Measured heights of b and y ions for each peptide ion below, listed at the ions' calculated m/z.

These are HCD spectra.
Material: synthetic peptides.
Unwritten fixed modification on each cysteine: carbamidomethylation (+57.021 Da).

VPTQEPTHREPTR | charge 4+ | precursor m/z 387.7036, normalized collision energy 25
175.119 2 y_1
197.128 2 b_2
265.812 1 y_6^3
329.685 2 y_5^2
331.846 8 y_8^3
373.219 5 y_3
398.215 11 y_6^2
417.546 2 y_10^3
426.235 2 b_4
448.738 8 y_7^2
451.229 14 y_11^3
483.580 100 y_12^3
497.265 46 y_8^2
502.262 1 y_4
555.277 2 b_5
561.786 24 y_9^2
625.815 37 y_10^2
676.339 44 y_11^2

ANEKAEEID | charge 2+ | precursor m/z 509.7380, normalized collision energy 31
134.045 34 y_1
186.087 10 b_2
247.129 20 y_2
315.130 5 b_3
386.677 5 b_7^2
443.225 7 b_4
514.262 8 b_5
643.305 9 b_6
704.346 4 y_6
772.347 100 b_7
833.389 7 y_7
885.431 6 b_8

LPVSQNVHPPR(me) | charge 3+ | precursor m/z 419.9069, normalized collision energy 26
189.135 5 y_1
211.144 10 b_2
260.653 5 y_4^2
286.187 5 y_2
367.209 5 y_6^2
383.240 70 y_3
431.238 5 y_7^2
474.754 100 y_8^2
520.299 25 y_4
524.288 80 y_9^2
572.815 78 y_10^2
619.367 5 y_5
733.410 8 y_6
948.501 5 y_8